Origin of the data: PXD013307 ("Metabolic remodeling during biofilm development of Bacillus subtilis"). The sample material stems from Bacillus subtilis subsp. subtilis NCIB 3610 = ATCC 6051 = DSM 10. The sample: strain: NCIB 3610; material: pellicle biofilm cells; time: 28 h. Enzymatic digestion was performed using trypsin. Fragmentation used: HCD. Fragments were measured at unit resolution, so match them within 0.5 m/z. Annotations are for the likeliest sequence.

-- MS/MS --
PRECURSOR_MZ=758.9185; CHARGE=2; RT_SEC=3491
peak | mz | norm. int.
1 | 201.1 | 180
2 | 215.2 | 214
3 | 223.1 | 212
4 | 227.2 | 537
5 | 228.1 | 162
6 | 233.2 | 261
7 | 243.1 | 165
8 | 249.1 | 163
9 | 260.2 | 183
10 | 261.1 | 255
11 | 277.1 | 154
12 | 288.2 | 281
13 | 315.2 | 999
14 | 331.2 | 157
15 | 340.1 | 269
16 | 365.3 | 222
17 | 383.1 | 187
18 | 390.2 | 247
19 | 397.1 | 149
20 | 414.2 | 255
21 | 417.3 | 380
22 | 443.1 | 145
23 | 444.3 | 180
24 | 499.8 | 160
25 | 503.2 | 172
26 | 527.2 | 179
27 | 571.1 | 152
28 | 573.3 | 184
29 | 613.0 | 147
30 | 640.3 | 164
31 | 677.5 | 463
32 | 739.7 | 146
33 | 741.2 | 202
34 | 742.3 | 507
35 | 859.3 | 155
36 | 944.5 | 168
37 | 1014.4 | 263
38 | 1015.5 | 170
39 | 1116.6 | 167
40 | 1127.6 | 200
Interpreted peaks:
- 260.2: y2 +IK
- 331.2: y3 +A
- 444.3: y4 +L
- 573.3: y5 +E
- 1014.4: y9
- 1127.6: y10 +L
- 677.5: y12^2 +PE
- 261.1: b2 +YP
- 390.2: b3 +E
- 503.2: b4 +L
- 944.5: b8
- 243.1: b2-18
- 233.2: a2
- 1015.5: y9 iso1
Matches:
1. YPELAEQLELAIK, probability 99%
Chemical formula: C70H113N15O22
Error: +2.6 ppm
Intensity explained: 32%
Cleavages seen: 8 of 12
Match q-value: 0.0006
Source protein: Transketolase (tkt, P45694)
Location: 322-334
Neutral mass: 1515.822 Da
Specificity: one end was not made by the enzyme
Order taken from the database: A5-L8, I12-K13